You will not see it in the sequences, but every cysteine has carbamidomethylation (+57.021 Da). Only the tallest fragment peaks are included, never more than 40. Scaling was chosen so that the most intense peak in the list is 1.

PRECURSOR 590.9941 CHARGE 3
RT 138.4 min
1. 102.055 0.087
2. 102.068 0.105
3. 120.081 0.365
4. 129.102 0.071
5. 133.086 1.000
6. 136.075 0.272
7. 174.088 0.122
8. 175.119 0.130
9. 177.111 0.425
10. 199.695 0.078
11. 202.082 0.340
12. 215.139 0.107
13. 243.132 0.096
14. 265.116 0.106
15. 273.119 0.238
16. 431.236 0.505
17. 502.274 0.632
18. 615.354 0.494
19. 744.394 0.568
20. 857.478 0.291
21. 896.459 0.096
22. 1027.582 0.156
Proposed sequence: NSAVASTIGLLELAAQGR, probability 0.99
Calculated mass: 1769.9636 Da | Bond coverage: 9 of 17 | Order taken from the database: N1-S2, V4-I8, G9-L10, A15-G17
Fragment annotation: {"175.12": "y1", "431.24": "y4", "502.27": "y5", "615.35": "y6", "857.48": "y8", "202.08": "b2", "273.12": "b3", "744.39": "b8", "1027.58": "b11", "174.09": "a2", "215.14": "internal TI", "243.13": "internal LE", "102.06": "imm(E)"}

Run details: Digest: trypsin. Fragmentation by HCD; spectra measured on Q Exactive HF.